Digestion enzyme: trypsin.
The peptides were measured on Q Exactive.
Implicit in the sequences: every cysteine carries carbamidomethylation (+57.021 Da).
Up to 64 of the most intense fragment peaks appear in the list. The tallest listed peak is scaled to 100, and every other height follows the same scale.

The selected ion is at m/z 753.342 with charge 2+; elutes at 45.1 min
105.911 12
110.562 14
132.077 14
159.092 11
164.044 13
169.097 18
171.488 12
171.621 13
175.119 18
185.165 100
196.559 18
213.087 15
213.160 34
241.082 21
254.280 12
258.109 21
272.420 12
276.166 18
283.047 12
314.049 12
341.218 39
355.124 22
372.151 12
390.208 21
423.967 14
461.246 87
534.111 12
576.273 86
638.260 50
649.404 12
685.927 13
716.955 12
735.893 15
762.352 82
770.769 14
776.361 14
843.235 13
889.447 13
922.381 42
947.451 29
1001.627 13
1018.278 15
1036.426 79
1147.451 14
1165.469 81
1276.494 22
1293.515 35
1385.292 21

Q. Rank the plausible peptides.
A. VIQENCWDANTR (firm)

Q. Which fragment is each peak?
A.
mz,ion
159.092,Imm-W
175.119,y1
185.165,a2
213.160,b2
258.109,int QE
276.166,y2
341.218,b3
372.151,int QEN
390.208,y3
461.246,y4
576.273,y5
638.260,y10-H2O^2
762.352,y6
922.381,y7
1036.426,y8
1147.451,y9-H2O
1165.469,y9
1276.494,y10-NH3
1293.515,y10

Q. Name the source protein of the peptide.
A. 2-amino-3-carboxymuconate-6-semialdehyde decarboxylase (ACMSD, A0A671VSR5), residues 48 to 59.